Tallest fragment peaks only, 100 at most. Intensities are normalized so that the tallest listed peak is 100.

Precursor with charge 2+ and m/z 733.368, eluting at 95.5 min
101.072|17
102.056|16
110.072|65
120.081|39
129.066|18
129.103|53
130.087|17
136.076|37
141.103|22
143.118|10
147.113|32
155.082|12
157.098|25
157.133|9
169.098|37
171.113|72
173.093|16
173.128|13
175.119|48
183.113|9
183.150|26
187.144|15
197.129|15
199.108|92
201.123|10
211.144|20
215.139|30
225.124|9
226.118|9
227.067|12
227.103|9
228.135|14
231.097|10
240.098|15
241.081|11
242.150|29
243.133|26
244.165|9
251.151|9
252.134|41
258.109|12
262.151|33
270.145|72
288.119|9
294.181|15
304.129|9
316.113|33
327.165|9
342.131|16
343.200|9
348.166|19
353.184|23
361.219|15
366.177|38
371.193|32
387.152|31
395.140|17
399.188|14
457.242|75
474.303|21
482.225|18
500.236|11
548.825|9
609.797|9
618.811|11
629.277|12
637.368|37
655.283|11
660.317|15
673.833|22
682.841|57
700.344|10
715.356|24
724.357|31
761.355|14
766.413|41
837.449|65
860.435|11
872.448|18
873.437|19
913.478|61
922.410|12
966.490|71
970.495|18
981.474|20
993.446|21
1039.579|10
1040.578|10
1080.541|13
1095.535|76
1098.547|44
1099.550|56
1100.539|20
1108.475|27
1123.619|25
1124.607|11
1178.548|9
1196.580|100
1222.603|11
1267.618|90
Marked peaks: 175.119 (y1 +R); 262.151 (y2 +S); 361.219 (y3 +V); 474.303 (y4 +L); 637.368 (y5 +Y); 766.413 (y6 +E); 837.449 (y7 +A); 966.490 (y8 +E); 1095.535 (y9 +E); 1196.580 (y10 +T); 1267.618 (y11 +A); 682.841 (y12^2 +P); 199.108 (b2 +TP); 270.145 (b3 +A); 371.193 (b4 +T); 500.236 (b5 +E); 629.277 (b6 +E); 673.833 (y12-H2O^2); 252.134 (b3-H2O); 353.184 (b4-H2O); 482.225 (b5-H2O); 171.113 (a2); 242.150 (a3); 343.200 (a4); 724.357 (prec-H2O^2); 141.103 (int(PA-CO)); 155.082 (int(AT-H2O)); 169.098 (int(PA)); 173.093 (int(AT)); 231.097 (int(TE)); 399.188 (int(PATE)); 102.056 (immonium E); 136.076 (immonium Y)
Candidates, best first:
- TPATEEAEYLVSR	0.99
Modified residues: none
Intensity explained: 49%
Bond coverage: 12 of 12
Residues whose order the peaks leave open: none

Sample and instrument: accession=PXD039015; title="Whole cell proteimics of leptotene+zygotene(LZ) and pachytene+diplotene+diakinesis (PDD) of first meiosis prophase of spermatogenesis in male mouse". Organism of origin: Mus musculus. The protease here was trypsin. Acquired on Q Exactive Plus with HCD.